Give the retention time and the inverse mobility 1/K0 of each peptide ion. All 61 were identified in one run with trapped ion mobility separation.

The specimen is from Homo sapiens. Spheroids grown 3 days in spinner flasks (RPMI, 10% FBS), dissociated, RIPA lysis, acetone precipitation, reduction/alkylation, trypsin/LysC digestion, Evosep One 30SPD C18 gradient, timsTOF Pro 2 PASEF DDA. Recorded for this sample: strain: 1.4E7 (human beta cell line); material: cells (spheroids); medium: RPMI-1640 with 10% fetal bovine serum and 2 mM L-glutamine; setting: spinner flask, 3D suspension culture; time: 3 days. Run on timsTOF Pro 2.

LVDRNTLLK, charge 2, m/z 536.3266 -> 1/K0 0.860, RT 14.5 min
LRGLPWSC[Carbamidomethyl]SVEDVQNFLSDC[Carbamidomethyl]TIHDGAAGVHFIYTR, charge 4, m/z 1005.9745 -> 1/K0 1.126, RT 42.0 min
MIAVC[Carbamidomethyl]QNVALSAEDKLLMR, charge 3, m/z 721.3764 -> 1/K0 0.985, RT 35.4 min
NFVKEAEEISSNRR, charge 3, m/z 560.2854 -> 1/K0 0.824, RT 20.6 min
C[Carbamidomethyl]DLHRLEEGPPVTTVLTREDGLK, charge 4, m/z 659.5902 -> 1/K0 0.949, RT 29.2 min
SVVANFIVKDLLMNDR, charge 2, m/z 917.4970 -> 1/K0 1.173, RT 41.8 min
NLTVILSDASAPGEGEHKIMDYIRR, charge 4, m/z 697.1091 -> 1/K0 0.914, RT 33.7 min
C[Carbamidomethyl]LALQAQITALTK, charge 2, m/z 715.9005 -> 1/K0 0.995, RT 35.5 min
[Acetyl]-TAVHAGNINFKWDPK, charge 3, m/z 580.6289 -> 1/K0 0.873, RT 29.9 min
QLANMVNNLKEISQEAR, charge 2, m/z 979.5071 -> 1/K0 1.198, RT 32.9 min
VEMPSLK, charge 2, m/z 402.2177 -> 1/K0 0.768, RT 20.1 min
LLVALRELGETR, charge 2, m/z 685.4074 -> 1/K0 1.016, RT 30.8 min
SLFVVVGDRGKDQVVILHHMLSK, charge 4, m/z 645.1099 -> 1/K0 0.888, RT 33.2 min
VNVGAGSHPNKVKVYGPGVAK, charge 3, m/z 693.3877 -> 1/K0 0.951, RT 10.9 min
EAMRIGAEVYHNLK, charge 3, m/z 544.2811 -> 1/K0 0.807, RT 20.9 min
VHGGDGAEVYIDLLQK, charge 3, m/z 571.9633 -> 1/K0 0.862, RT 33.5 min
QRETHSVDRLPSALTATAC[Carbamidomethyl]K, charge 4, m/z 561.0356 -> 1/K0 0.849, RT 16.8 min
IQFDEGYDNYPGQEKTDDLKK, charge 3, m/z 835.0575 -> 1/K0 0.952, RT 20.6 min
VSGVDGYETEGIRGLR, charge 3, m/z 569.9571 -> 1/K0 0.858, RT 22.8 min
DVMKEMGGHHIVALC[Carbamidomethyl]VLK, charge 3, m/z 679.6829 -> 1/K0 0.875, RT 29.2 min
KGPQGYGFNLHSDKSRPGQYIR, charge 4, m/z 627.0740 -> 1/K0 0.879, RT 16.5 min
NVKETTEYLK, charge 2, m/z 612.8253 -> 1/K0 0.910, RT 11.3 min
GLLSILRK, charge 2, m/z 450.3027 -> 1/K0 0.803, RT 28.7 min
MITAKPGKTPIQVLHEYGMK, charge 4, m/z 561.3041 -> 1/K0 0.877, RT 27.1 min
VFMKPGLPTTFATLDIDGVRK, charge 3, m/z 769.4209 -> 1/K0 1.065, RT 35.4 min
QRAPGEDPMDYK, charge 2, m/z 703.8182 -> 1/K0 0.949, RT 12.2 min
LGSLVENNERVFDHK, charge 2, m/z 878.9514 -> 1/K0 1.114, RT 19.1 min
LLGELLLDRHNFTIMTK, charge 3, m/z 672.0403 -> 1/K0 0.892, RT 36.5 min
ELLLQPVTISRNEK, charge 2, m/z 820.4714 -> 1/K0 1.117, RT 27.9 min
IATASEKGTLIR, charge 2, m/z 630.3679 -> 1/K0 0.950, RT 11.8 min
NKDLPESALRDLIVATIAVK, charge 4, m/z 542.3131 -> 1/K0 0.819, RT 42.2 min
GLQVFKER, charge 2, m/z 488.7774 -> 1/K0 0.834, RT 15.0 min
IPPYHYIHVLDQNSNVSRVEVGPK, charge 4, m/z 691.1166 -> 1/K0 0.957, RT 27.3 min
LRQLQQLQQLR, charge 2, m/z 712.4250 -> 1/K0 0.999, RT 21.6 min
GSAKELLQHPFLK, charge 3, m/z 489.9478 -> 1/K0 0.770, RT 23.0 min
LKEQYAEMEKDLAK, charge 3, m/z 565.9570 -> 1/K0 0.838, RT 18.3 min
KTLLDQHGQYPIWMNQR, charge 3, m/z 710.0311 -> 1/K0 0.881, RT 28.5 min
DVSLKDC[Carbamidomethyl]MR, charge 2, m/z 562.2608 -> 1/K0 0.875, RT 14.1 min
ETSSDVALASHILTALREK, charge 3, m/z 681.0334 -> 1/K0 0.929, RT 39.3 min
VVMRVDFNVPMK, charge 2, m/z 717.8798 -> 1/K0 1.018, RT 30.7 min
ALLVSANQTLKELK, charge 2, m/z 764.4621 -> 1/K0 1.094, RT 28.7 min
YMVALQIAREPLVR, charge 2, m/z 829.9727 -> 1/K0 1.111, RT 33.5 min
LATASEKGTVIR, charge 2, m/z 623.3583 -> 1/K0 0.939, RT 9.3 min
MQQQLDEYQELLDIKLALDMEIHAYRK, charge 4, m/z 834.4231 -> 1/K0 1.018, RT 42.2 min
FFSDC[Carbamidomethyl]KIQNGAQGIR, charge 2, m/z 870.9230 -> 1/K0 1.078, RT 19.4 min
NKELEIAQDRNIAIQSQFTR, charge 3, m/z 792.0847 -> 1/K0 0.920, RT 25.7 min
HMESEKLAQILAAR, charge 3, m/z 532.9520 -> 1/K0 0.827, RT 27.2 min
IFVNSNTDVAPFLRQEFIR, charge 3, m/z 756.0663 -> 1/K0 0.917, RT 38.1 min
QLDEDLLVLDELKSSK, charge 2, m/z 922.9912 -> 1/K0 1.203, RT 36.8 min
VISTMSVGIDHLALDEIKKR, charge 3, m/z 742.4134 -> 1/K0 0.971, RT 31.5 min
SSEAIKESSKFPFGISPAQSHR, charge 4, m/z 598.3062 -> 1/K0 0.887, RT 23.3 min
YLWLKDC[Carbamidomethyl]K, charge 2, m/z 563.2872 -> 1/K0 0.891, RT 22.2 min
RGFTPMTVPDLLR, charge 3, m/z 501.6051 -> 1/K0 0.815, RT 35.1 min
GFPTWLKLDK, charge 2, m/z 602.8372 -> 1/K0 0.900, RT 33.6 min
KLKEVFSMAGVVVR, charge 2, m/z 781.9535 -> 1/K0 1.034, RT 28.6 min
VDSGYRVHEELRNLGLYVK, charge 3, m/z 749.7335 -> 1/K0 0.952, RT 30.5 min
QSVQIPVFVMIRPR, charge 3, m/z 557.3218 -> 1/K0 0.869, RT 38.7 min
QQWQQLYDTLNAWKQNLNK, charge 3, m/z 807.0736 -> 1/K0 0.945, RT 42.0 min
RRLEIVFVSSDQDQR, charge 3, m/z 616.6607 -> 1/K0 0.839, RT 22.8 min
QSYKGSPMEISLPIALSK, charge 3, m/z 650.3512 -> 1/K0 0.957, RT 35.6 min
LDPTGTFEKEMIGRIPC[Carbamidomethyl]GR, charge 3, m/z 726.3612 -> 1/K0 0.953, RT 33.3 min